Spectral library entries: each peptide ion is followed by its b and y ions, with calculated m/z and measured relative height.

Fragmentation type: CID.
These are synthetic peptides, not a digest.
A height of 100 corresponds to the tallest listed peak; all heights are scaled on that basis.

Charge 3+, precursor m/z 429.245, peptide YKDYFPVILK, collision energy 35
m/z=147.113, RelativeIntensity=2, id=y1; m/z=187.144, RelativeIntensity=2, id=y3(2+); m/z=204.100, RelativeIntensity=1, id=b3(2+); m/z=260.197, RelativeIntensity=2, id=y2; m/z=285.205, RelativeIntensity=90, id=y5(2+);
m/z=285.632, RelativeIntensity=90, id=b4(2+); m/z=292.166, RelativeIntensity=1, id=b2; m/z=359.166, RelativeIntensity=74, id=b5(2+); m/z=373.281, RelativeIntensity=16, id=y3; m/z=407.692, RelativeIntensity=18, id=b6(2+);
m/z=440.271, RelativeIntensity=1, id=y7(2+); m/z=457.226, RelativeIntensity=9, id=b7(2+); m/z=472.349, RelativeIntensity=12, id=y4; m/z=497.784, RelativeIntensity=1, id=y8(2+); m/z=513.768, RelativeIntensity=1, id=b8(2+);
m/z=561.832, RelativeIntensity=1, id=y9(2+); m/z=569.402, RelativeIntensity=100, id=y5; m/z=570.256, RelativeIntensity=37, id=b4; m/z=570.310, RelativeIntensity=37, id=b9(2+); m/z=716.471, RelativeIntensity=1, id=y6;
m/z=717.324, RelativeIntensity=27, id=b5; m/z=814.377, RelativeIntensity=1, id=b6; m/z=913.445, RelativeIntensity=1, id=b7; m/z=994.561, RelativeIntensity=1, id=y8; m/z=1026.530, RelativeIntensity=1, id=b8

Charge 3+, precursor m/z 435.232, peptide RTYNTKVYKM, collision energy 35
m/z=150.058, RelativeIntensity=21, id=y1; m/z=211.113, RelativeIntensity=1, id=b3(2+); m/z=221.112, RelativeIntensity=1, id=y3(2+); m/z=258.156, RelativeIntensity=3, id=b2; m/z=268.135, RelativeIntensity=1, id=b4(2+);
m/z=270.646, RelativeIntensity=7, id=y4(2+); m/z=278.153, RelativeIntensity=10, id=y2; m/z=318.659, RelativeIntensity=2, id=b5(2+); m/z=334.694, RelativeIntensity=6, id=y5(2+); m/z=382.706, RelativeIntensity=2, id=b6(2+);
m/z=421.219, RelativeIntensity=29, id=b3; m/z=432.240, RelativeIntensity=1, id=b7(2+); m/z=441.217, RelativeIntensity=8, id=y3; m/z=442.239, RelativeIntensity=3, id=y7(2+); m/z=513.772, RelativeIntensity=24, id=b8(2+);
m/z=535.262, RelativeIntensity=19, id=b4; m/z=540.285, RelativeIntensity=40, id=y4; m/z=574.294, RelativeIntensity=2, id=y9(2+); m/z=577.819, RelativeIntensity=100, id=b9(2+); m/z=636.310, RelativeIntensity=24, id=b5;
m/z=668.380, RelativeIntensity=7, id=y5; m/z=764.405, RelativeIntensity=10, id=b6; m/z=769.428, RelativeIntensity=2, id=y6; m/z=863.473, RelativeIntensity=13, id=b7; m/z=1026.537, RelativeIntensity=7, id=b8;
m/z=1046.534, RelativeIntensity=1, id=y8; m/z=1147.582, RelativeIntensity=1, id=y9

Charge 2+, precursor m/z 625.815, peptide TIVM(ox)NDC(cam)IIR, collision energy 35
m/z=175.119, RelativeIntensity=1, id=y1; m/z=215.139, RelativeIntensity=7, id=b2; m/z=288.203, RelativeIntensity=6, id=y2; m/z=314.207, RelativeIntensity=5, id=b3; m/z=401.287, RelativeIntensity=4, id=y3;
m/z=461.243, RelativeIntensity=5, id=b4; m/z=469.215, RelativeIntensity=5, id=y7(2+); m/z=518.749, RelativeIntensity=100, id=y8(2+); m/z=561.318, RelativeIntensity=8, id=y4; m/z=575.286, RelativeIntensity=4, id=b5;
m/z=575.291, RelativeIntensity=4, id=y9(2+); m/z=676.345, RelativeIntensity=7, id=y5; m/z=690.313, RelativeIntensity=4, id=b6; m/z=790.388, RelativeIntensity=23, id=y6; m/z=850.343, RelativeIntensity=2, id=b7;
m/z=937.423, RelativeIntensity=26, id=y7; m/z=963.427, RelativeIntensity=3, id=b8; m/z=1036.491, RelativeIntensity=27, id=y8; m/z=1076.511, RelativeIntensity=7, id=b9; m/z=1149.575, RelativeIntensity=1, id=y9

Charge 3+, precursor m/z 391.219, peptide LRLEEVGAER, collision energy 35
m/z=152.584, RelativeIntensity=1, id=y2(2+); m/z=175.119, RelativeIntensity=1, id=y1; m/z=192.142, RelativeIntensity=1, id=b3(2+); m/z=216.614, RelativeIntensity=1, id=y4(2+); m/z=256.663, RelativeIntensity=1, id=b4(2+);
m/z=266.148, RelativeIntensity=1, id=y5(2+); m/z=270.192, RelativeIntensity=2, id=b2; m/z=304.162, RelativeIntensity=14, id=y2; m/z=330.669, RelativeIntensity=1, id=y6(2+); m/z=375.199, RelativeIntensity=15, id=y3;
m/z=383.277, RelativeIntensity=1, id=b3; m/z=395.190, RelativeIntensity=1, id=y7(2+); m/z=432.220, RelativeIntensity=100, id=y4; m/z=434.748, RelativeIntensity=8, id=b8(2+); m/z=451.733, RelativeIntensity=1, id=y8(2+);
m/z=512.319, RelativeIntensity=4, id=b4; m/z=529.783, RelativeIntensity=1, id=y9(2+); m/z=531.289, RelativeIntensity=8, id=y5; m/z=641.362, RelativeIntensity=33, id=b5; m/z=660.331, RelativeIntensity=1, id=y6;
m/z=740.430, RelativeIntensity=11, id=b6; m/z=789.374, RelativeIntensity=1, id=y7; m/z=797.452, RelativeIntensity=1, id=b7; m/z=868.489, RelativeIntensity=1, id=b8

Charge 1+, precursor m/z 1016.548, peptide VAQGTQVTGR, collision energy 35
m/z=299.171, RelativeIntensity=12, id=b3; m/z=333.188, RelativeIntensity=26, id=y3; m/z=356.193, RelativeIntensity=7, id=b4; m/z=432.257, RelativeIntensity=42, id=y4; m/z=457.241, RelativeIntensity=41, id=b5;
m/z=560.315, RelativeIntensity=47, id=y5; m/z=585.299, RelativeIntensity=61, id=b6; m/z=661.363, RelativeIntensity=37, id=y6; m/z=684.367, RelativeIntensity=72, id=b7; m/z=718.384, RelativeIntensity=100, id=y7;
m/z=785.415, RelativeIntensity=36, id=b8; m/z=842.437, RelativeIntensity=15, id=b9; m/z=846.443, RelativeIntensity=61, id=y8; m/z=917.480, RelativeIntensity=27, id=y9

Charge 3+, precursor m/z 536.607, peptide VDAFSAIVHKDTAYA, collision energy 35
m/z=215.103, RelativeIntensity=10, id=b2; m/z=253.118, RelativeIntensity=2, id=y2; m/z=286.140, RelativeIntensity=3, id=b3; m/z=324.155, RelativeIntensity=1, id=y3; m/z=403.196, RelativeIntensity=2, id=y7(2+);
m/z=425.203, RelativeIntensity=1, id=y4; m/z=433.208, RelativeIntensity=3, id=b4; m/z=452.730, RelativeIntensity=4, id=y8(2+); m/z=470.748, RelativeIntensity=5, id=b9(2+); m/z=509.272, RelativeIntensity=9, id=y9(2+);
m/z=520.240, RelativeIntensity=6, id=b5; m/z=534.795, RelativeIntensity=1, id=b10(2+); m/z=540.230, RelativeIntensity=1, id=y5; m/z=544.790, RelativeIntensity=3, id=y10(2+); m/z=588.306, RelativeIntensity=27, id=y11(2+);
m/z=591.277, RelativeIntensity=1, id=b6; m/z=592.309, RelativeIntensity=1, id=b11(2+); m/z=642.833, RelativeIntensity=2, id=b12(2+); m/z=661.841, RelativeIntensity=15, id=y12(2+); m/z=668.325, RelativeIntensity=2, id=y6;
m/z=678.351, RelativeIntensity=3, id=b13(2+); m/z=697.359, RelativeIntensity=100, id=y13(2+); m/z=704.361, RelativeIntensity=2, id=b7; m/z=754.873, RelativeIntensity=40, id=y14(2+); m/z=759.883, RelativeIntensity=13, id=b14(2+);
m/z=803.430, RelativeIntensity=1, id=b8; m/z=805.384, RelativeIntensity=1, id=y7; m/z=904.452, RelativeIntensity=1, id=y8; m/z=940.489, RelativeIntensity=1, id=b9; m/z=1017.536, RelativeIntensity=1, id=y9;
m/z=1393.711, RelativeIntensity=1, id=y13

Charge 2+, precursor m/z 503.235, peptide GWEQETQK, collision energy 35
m/z=147.113, RelativeIntensity=2, id=y1; m/z=244.108, RelativeIntensity=65, id=b2; m/z=253.134, RelativeIntensity=1, id=y4(2+); m/z=275.171, RelativeIntensity=4, id=y2; m/z=317.164, RelativeIntensity=1, id=y5(2+);
m/z=373.151, RelativeIntensity=18, id=b3; m/z=376.219, RelativeIntensity=16, id=y3; m/z=381.685, RelativeIntensity=4, id=y6(2+); m/z=474.725, RelativeIntensity=9, id=y7(2+); m/z=630.252, RelativeIntensity=9, id=b5;
m/z=633.320, RelativeIntensity=51, id=y5; m/z=731.299, RelativeIntensity=6, id=b6; m/z=762.363, RelativeIntensity=100, id=y6; m/z=859.358, RelativeIntensity=12, id=b7

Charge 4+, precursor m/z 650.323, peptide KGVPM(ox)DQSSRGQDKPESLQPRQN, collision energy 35
m/z=186.124, RelativeIntensity=1, id=b2; m/z=209.114, RelativeIntensity=1, id=y3(2+); m/z=257.640, RelativeIntensity=1, id=y4(2+); m/z=261.119, RelativeIntensity=1, id=y2; m/z=265.144, RelativeIntensity=1, id=b5(2+);
m/z=285.192, RelativeIntensity=5, id=b3; m/z=321.670, RelativeIntensity=1, id=y5(2+); m/z=322.657, RelativeIntensity=1, id=b6(2+); m/z=378.212, RelativeIntensity=1, id=y6(2+); m/z=382.245, RelativeIntensity=1, id=b4;
m/z=386.687, RelativeIntensity=1, id=b7(2+); m/z=387.189, RelativeIntensity=1, id=b11(3+); m/z=399.551, RelativeIntensity=1, id=y10(3+); m/z=417.220, RelativeIntensity=1, id=y3; m/z=421.728, RelativeIntensity=1, id=y7(2+);
m/z=430.203, RelativeIntensity=1, id=b8(2+); m/z=437.893, RelativeIntensity=1, id=y11(3+); m/z=473.719, RelativeIntensity=1, id=b9(2+); m/z=480.579, RelativeIntensity=1, id=y12(3+); m/z=486.249, RelativeIntensity=1, id=y8(2+);
m/z=510.916, RelativeIntensity=1, id=b14(3+); m/z=514.273, RelativeIntensity=34, id=y4; m/z=529.280, RelativeIntensity=1, id=b5; m/z=534.775, RelativeIntensity=9, id=y9(2+); m/z=551.620, RelativeIntensity=2, id=y14(3+);
m/z=551.769, RelativeIntensity=2, id=b10(2+); m/z=580.280, RelativeIntensity=12, id=b11(2+); m/z=580.631, RelativeIntensity=12, id=y15(3+); m/z=586.281, RelativeIntensity=5, id=b16(3+); m/z=598.823, RelativeIntensity=6, id=y10(2+);
m/z=609.642, RelativeIntensity=4, id=y16(3+); m/z=615.292, RelativeIntensity=3, id=b17(3+); m/z=642.332, RelativeIntensity=20, id=y5; m/z=644.307, RelativeIntensity=3, id=b6; m/z=644.309, RelativeIntensity=3, id=b12(2+);
m/z=652.328, RelativeIntensity=2, id=y17(3+); m/z=690.670, RelativeIntensity=5, id=y18(3+); m/z=701.823, RelativeIntensity=14, id=b13(2+); m/z=720.365, RelativeIntensity=1, id=y12(2+); m/z=728.023, RelativeIntensity=2, id=b20(3+);
m/z=739.682, RelativeIntensity=3, id=y19(3+); m/z=748.876, RelativeIntensity=2, id=y13(2+); m/z=755.416, RelativeIntensity=5, id=y6; m/z=772.366, RelativeIntensity=100, id=b7; m/z=805.056, RelativeIntensity=5, id=y21(3+);
m/z=814.396, RelativeIntensity=1, id=b15(2+); m/z=822.743, RelativeIntensity=5, id=b22(3+); m/z=824.063, RelativeIntensity=38, id=y22(3+); m/z=842.448, RelativeIntensity=10, id=y7; m/z=859.398, RelativeIntensity=1, id=b8;
m/z=870.443, RelativeIntensity=2, id=y15(2+); m/z=878.918, RelativeIntensity=2, id=b16(2+); m/z=913.959, RelativeIntensity=1, id=y16(2+); m/z=922.434, RelativeIntensity=1, id=b17(2+); m/z=946.430, RelativeIntensity=1, id=b9;
m/z=971.490, RelativeIntensity=4, id=y8; m/z=977.988, RelativeIntensity=3, id=y17(2+); m/z=978.976, RelativeIntensity=4, id=b18(2+); m/z=1035.502, RelativeIntensity=2, id=y18(2+); m/z=1068.543, RelativeIntensity=8, id=y9;
m/z=1091.531, RelativeIntensity=1, id=b20(2+); m/z=1102.531, RelativeIntensity=1, id=b10; m/z=1109.019, RelativeIntensity=1, id=y19(2+); m/z=1157.546, RelativeIntensity=1, id=y20(2+); m/z=1159.552, RelativeIntensity=1, id=b11;
m/z=1196.638, RelativeIntensity=1, id=y10; m/z=1235.591, RelativeIntensity=1, id=y22(2+); m/z=1287.611, RelativeIntensity=1, id=b12; m/z=1311.665, RelativeIntensity=1, id=y11; m/z=1402.638, RelativeIntensity=1, id=b13;
m/z=1496.745, RelativeIntensity=1, id=y13; m/z=1530.733, RelativeIntensity=1, id=b14

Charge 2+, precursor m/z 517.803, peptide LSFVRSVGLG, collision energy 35
m/z=189.123, RelativeIntensity=5, id=y2; m/z=201.123, RelativeIntensity=13, id=b2; m/z=246.145, RelativeIntensity=12, id=y3; m/z=294.677, RelativeIntensity=1, id=y6(2+); m/z=302.184, RelativeIntensity=1, id=b5(2+);
m/z=345.213, RelativeIntensity=2, id=y4; m/z=348.192, RelativeIntensity=4, id=b3; m/z=395.235, RelativeIntensity=1, id=b7(2+); m/z=417.745, RelativeIntensity=48, id=y8(2+); m/z=423.745, RelativeIntensity=10, id=b8(2+);
m/z=432.245, RelativeIntensity=6, id=y5; m/z=447.260, RelativeIntensity=7, id=b4; m/z=461.261, RelativeIntensity=4, id=y9(2+); m/z=480.287, RelativeIntensity=100, id=b9(2+); m/z=588.346, RelativeIntensity=25, id=y6;
m/z=603.361, RelativeIntensity=11, id=b5; m/z=687.415, RelativeIntensity=20, id=y7; m/z=690.393, RelativeIntensity=4, id=b6; m/z=789.462, RelativeIntensity=50, id=b7; m/z=834.483, RelativeIntensity=48, id=y8;
m/z=846.483, RelativeIntensity=26, id=b8; m/z=921.515, RelativeIntensity=8, id=y9; m/z=959.567, RelativeIntensity=1, id=b9

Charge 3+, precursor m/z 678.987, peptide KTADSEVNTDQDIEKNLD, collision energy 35
m/z=230.150, RelativeIntensity=1, id=b2; m/z=245.137, RelativeIntensity=1, id=y4(2+); m/z=247.129, RelativeIntensity=2, id=y2; m/z=252.127, RelativeIntensity=1, id=b5(2+); m/z=301.187, RelativeIntensity=1, id=b3;
m/z=361.172, RelativeIntensity=1, id=y3; m/z=366.182, RelativeIntensity=1, id=b7(2+); m/z=366.200, RelativeIntensity=1, id=y6(2+); m/z=416.214, RelativeIntensity=2, id=b4; m/z=423.204, RelativeIntensity=1, id=b8(2+);
m/z=473.727, RelativeIntensity=3, id=b9(2+); m/z=487.743, RelativeIntensity=2, id=y8(2+); m/z=489.267, RelativeIntensity=5, id=y4; m/z=503.246, RelativeIntensity=1, id=b5; m/z=531.241, RelativeIntensity=7, id=b10(2+);
m/z=545.257, RelativeIntensity=1, id=y9(2+); m/z=595.270, RelativeIntensity=8, id=b11(2+); m/z=595.780, RelativeIntensity=8, id=y10(2+); m/z=618.309, RelativeIntensity=9, id=y5; m/z=632.289, RelativeIntensity=2, id=b6;
m/z=652.784, RelativeIntensity=8, id=b12(2+); m/z=652.802, RelativeIntensity=8, id=y11(2+); m/z=702.336, RelativeIntensity=1, id=y12(2+); m/z=709.326, RelativeIntensity=9, id=b13(2+); m/z=731.357, RelativeIntensity=7, id=b7;
m/z=731.393, RelativeIntensity=7, id=y6; m/z=766.857, RelativeIntensity=1, id=y13(2+); m/z=773.847, RelativeIntensity=14, id=b14(2+); m/z=810.373, RelativeIntensity=1, id=y14(2+); m/z=837.894, RelativeIntensity=21, id=b15(2+);
m/z=845.400, RelativeIntensity=3, id=b8; m/z=846.420, RelativeIntensity=5, id=y7; m/z=894.916, RelativeIntensity=100, id=b16(2+); m/z=903.405, RelativeIntensity=1, id=y16(2+); m/z=946.448, RelativeIntensity=2, id=b9;
m/z=951.458, RelativeIntensity=41, id=b17(2+); m/z=953.929, RelativeIntensity=22, id=y17(2+); m/z=974.479, RelativeIntensity=2, id=y8; m/z=1061.475, RelativeIntensity=2, id=b10; m/z=1089.506, RelativeIntensity=1, id=y9;
m/z=1189.533, RelativeIntensity=1, id=b11; m/z=1190.554, RelativeIntensity=1, id=y10; m/z=1304.560, RelativeIntensity=1, id=b12; m/z=1304.596, RelativeIntensity=1, id=y11; m/z=1417.644, RelativeIntensity=1, id=b13;
m/z=1546.687, RelativeIntensity=1, id=b14

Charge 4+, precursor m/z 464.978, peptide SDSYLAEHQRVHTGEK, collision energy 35
m/z=147.113, RelativeIntensity=1, id=y1; m/z=167.092, RelativeIntensity=1, id=y3(2+); m/z=191.099, RelativeIntensity=1, id=y5(3+); m/z=203.066, RelativeIntensity=18, id=b2; m/z=217.616, RelativeIntensity=1, id=y4(2+);
m/z=224.122, RelativeIntensity=1, id=y6(3+); m/z=276.155, RelativeIntensity=1, id=y2; m/z=276.156, RelativeIntensity=1, id=y7(3+); m/z=286.145, RelativeIntensity=1, id=y5(2+); m/z=290.098, RelativeIntensity=2, id=b3;
m/z=318.842, RelativeIntensity=1, id=y8(3+); m/z=333.177, RelativeIntensity=2, id=y3; m/z=335.680, RelativeIntensity=1, id=y6(2+); m/z=364.528, RelativeIntensity=5, id=y9(3+); m/z=396.520, RelativeIntensity=2, id=b10(3+);
m/z=407.543, RelativeIntensity=11, id=y10(3+); m/z=413.730, RelativeIntensity=2, id=y7(2+); m/z=429.542, RelativeIntensity=9, id=b11(3+); m/z=431.222, RelativeIntensity=19, id=y11(3+); m/z=434.225, RelativeIntensity=9, id=y4;
m/z=452.196, RelativeIntensity=3, id=b8(2+); m/z=453.162, RelativeIntensity=22, id=b4; m/z=468.916, RelativeIntensity=9, id=y12(3+); m/z=475.229, RelativeIntensity=1, id=b12(3+); m/z=477.759, RelativeIntensity=3, id=y8(2+);
m/z=508.911, RelativeIntensity=2, id=b13(3+); m/z=516.225, RelativeIntensity=2, id=b9(2+); m/z=523.271, RelativeIntensity=32, id=y13(3+); m/z=527.918, RelativeIntensity=1, id=b14(3+); m/z=546.289, RelativeIntensity=49, id=y9(2+);
m/z=552.281, RelativeIntensity=100, id=y14(3+); m/z=566.246, RelativeIntensity=4, id=b5; m/z=570.933, RelativeIntensity=11, id=b15(3+); m/z=571.283, RelativeIntensity=11, id=y5; m/z=590.624, RelativeIntensity=22, id=y15(3+);
m/z=594.276, RelativeIntensity=4, id=b10(2+); m/z=610.810, RelativeIntensity=8, id=y10(2+); m/z=646.329, RelativeIntensity=10, id=y11(2+); m/z=670.352, RelativeIntensity=1, id=y6; m/z=702.871, RelativeIntensity=5, id=y12(2+);
m/z=712.339, RelativeIntensity=1, id=b12(2+); m/z=766.325, RelativeIntensity=1, id=b7; m/z=784.402, RelativeIntensity=1, id=y13(2+); m/z=791.374, RelativeIntensity=1, id=b14(2+); m/z=826.453, RelativeIntensity=1, id=y7;
m/z=954.512, RelativeIntensity=1, id=y8

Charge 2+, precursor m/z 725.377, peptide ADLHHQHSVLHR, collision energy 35
m/z=300.155, RelativeIntensity=1, id=b3; m/z=312.178, RelativeIntensity=2, id=y2; m/z=420.199, RelativeIntensity=1, id=b7(2+); m/z=425.262, RelativeIntensity=4, id=y3; m/z=437.214, RelativeIntensity=3, id=b4;
m/z=507.273, RelativeIntensity=10, id=y8(2+); m/z=513.249, RelativeIntensity=1, id=b9(2+); m/z=524.330, RelativeIntensity=3, id=y4; m/z=574.273, RelativeIntensity=6, id=b5; m/z=575.802, RelativeIntensity=10, id=y9(2+);
m/z=611.362, RelativeIntensity=7, id=y5; m/z=632.344, RelativeIntensity=100, id=y10(2+); m/z=638.321, RelativeIntensity=1, id=b11(2+); m/z=689.858, RelativeIntensity=1, id=y11(2+); m/z=702.332, RelativeIntensity=9, id=b6;
m/z=748.421, RelativeIntensity=14, id=y6; m/z=839.391, RelativeIntensity=4, id=b7; m/z=876.480, RelativeIntensity=16, id=y7; m/z=926.423, RelativeIntensity=2, id=b8; m/z=1013.539, RelativeIntensity=16, id=y8;
m/z=1025.491, RelativeIntensity=2, id=b9; m/z=1138.575, RelativeIntensity=4, id=b10; m/z=1275.634, RelativeIntensity=6, id=b11

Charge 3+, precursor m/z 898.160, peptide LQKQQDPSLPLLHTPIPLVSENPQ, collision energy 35
m/z=313.685, RelativeIntensity=1, id=b5(2+); m/z=358.172, RelativeIntensity=2, id=y3; m/z=370.245, RelativeIntensity=1, id=b3; m/z=371.198, RelativeIntensity=1, id=b6(2+); m/z=463.241, RelativeIntensity=1, id=b8(2+);
m/z=487.215, RelativeIntensity=1, id=y4; m/z=498.303, RelativeIntensity=1, id=b4; m/z=519.783, RelativeIntensity=1, id=b9(2+); m/z=568.309, RelativeIntensity=1, id=b10(2+); m/z=574.247, RelativeIntensity=4, id=y5;
m/z=626.362, RelativeIntensity=1, id=b5; m/z=666.351, RelativeIntensity=1, id=y12(2+); m/z=673.315, RelativeIntensity=2, id=y6; m/z=681.393, RelativeIntensity=1, id=b12(2+); m/z=741.389, RelativeIntensity=9, id=b6;
m/z=749.922, RelativeIntensity=2, id=b13(2+); m/z=779.435, RelativeIntensity=1, id=y14(2+); m/z=786.399, RelativeIntensity=1, id=y7; m/z=800.446, RelativeIntensity=3, id=b14(2+); m/z=827.962, RelativeIntensity=6, id=y15(2+);
m/z=838.442, RelativeIntensity=1, id=b7; m/z=848.973, RelativeIntensity=1, id=b15(2+); m/z=883.452, RelativeIntensity=17, id=y8; m/z=884.504, RelativeIntensity=5, id=y16(2+); m/z=905.515, RelativeIntensity=7, id=b16(2+);
m/z=925.474, RelativeIntensity=1, id=b8; m/z=928.020, RelativeIntensity=1, id=y17(2+); m/z=954.041, RelativeIntensity=1, id=b17(2+); m/z=976.546, RelativeIntensity=12, id=y18(2+); m/z=996.536, RelativeIntensity=1, id=y9;
m/z=1010.583, RelativeIntensity=9, id=b18(2+); m/z=1038.558, RelativeIntensity=3, id=b9; m/z=1060.117, RelativeIntensity=35, id=b19(2+); m/z=1093.589, RelativeIntensity=1, id=y10; m/z=1098.089, RelativeIntensity=1, id=y20(2+);
m/z=1103.633, RelativeIntensity=2, id=b20(2+); m/z=1135.611, RelativeIntensity=1, id=b10; m/z=1162.118, RelativeIntensity=1, id=y21(2+); m/z=1168.155, RelativeIntensity=15, id=b21(2+); m/z=1194.636, RelativeIntensity=1, id=y11;
m/z=1225.176, RelativeIntensity=100, id=b22(2+); m/z=1226.166, RelativeIntensity=46, id=y22(2+); m/z=1248.695, RelativeIntensity=1, id=b11; m/z=1273.703, RelativeIntensity=1, id=b23(2+); m/z=1331.695, RelativeIntensity=1, id=y12;
m/z=1361.779, RelativeIntensity=1, id=b12; m/z=1498.838, RelativeIntensity=1, id=b13; m/z=1557.864, RelativeIntensity=1, id=y14; m/z=1599.885, RelativeIntensity=1, id=b14; m/z=1654.916, RelativeIntensity=1, id=y15;
m/z=1696.938, RelativeIntensity=1, id=b15; m/z=1810.022, RelativeIntensity=1, id=b16; m/z=1952.085, RelativeIntensity=1, id=y18